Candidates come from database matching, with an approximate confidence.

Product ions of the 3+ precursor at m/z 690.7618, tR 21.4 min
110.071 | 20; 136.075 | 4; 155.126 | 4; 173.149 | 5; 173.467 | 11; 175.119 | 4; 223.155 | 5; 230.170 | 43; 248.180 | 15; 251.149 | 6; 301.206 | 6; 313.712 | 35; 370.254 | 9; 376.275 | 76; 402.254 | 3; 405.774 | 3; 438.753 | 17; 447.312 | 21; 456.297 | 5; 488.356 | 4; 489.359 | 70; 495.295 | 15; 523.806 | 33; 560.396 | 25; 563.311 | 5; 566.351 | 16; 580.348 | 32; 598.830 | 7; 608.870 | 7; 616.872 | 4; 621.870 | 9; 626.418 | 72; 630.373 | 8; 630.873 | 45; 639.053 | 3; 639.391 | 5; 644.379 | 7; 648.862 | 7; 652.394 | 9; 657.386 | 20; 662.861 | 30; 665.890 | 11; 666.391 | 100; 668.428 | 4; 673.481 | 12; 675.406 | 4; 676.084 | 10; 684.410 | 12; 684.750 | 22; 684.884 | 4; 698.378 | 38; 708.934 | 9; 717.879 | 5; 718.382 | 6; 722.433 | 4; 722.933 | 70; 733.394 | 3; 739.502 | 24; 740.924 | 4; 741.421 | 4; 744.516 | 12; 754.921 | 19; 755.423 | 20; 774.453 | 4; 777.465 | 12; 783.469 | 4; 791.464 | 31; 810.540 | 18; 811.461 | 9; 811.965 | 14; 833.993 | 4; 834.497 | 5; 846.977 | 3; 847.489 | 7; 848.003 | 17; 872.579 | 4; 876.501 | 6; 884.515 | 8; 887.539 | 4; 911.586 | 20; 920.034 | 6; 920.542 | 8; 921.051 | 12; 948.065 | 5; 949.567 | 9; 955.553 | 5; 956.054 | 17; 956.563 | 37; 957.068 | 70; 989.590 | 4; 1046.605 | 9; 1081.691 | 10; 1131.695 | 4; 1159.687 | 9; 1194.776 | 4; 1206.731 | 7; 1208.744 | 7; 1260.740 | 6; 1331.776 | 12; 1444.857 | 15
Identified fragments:
110.071 → immonium H
223.155 → int. LH-CO
230.170 → intact tag
251.149 → int. LH
313.712 → y3++
370.254 → y4++
376.275 → y1
405.774 → y5++
438.753 → b3++
456.297 → y6++
489.359 → y2
495.295 → b4++
523.806 → b5++
580.348 → b6++
621.870 → b7-H2O++
626.418 → y3
630.873 → b7++
657.386 → b8-H2O++
666.391 → b8++
722.933 → b9++
739.502 → y4
791.464 → b10++
810.540 → y5
848.003 → b11++
876.501 → b3
911.586 → y6
989.590 → b4
1046.605 → b5
1081.691 → y8
1131.695 → a6
1159.687 → b6
1194.776 → y9
1260.740 → b7
1331.776 → b8
1444.857 → b9
Match: (+229.16)-C(+57.02)K(+229.16)ELGITALHIK(+229.16), 99%
Calculated mass: 2069.2640 Da
Error: -0.2 ppm
Intensity explained: 56%
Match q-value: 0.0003
Protein: 40S ribosomal protein S14-like protein (CTHT_0071230, G0SFL1)
Species: Chaetomium thermophilum
Precursor neutral mass: 2069.264 Da
Order taken from the database: C1-E3

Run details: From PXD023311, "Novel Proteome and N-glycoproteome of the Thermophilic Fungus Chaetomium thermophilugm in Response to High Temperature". Organism of origin: Thermochaetoides thermophila. Conditions of this sample: strain: CGMCC 3.17990; material: mycelium; medium: CCM medium; time: 3 days growth; temperature: 30, 50 and 55 °C mixed in one TMT set; fraction: 4. Digestion protease: trypsin. Setup: Q Exactive Plus, HCD.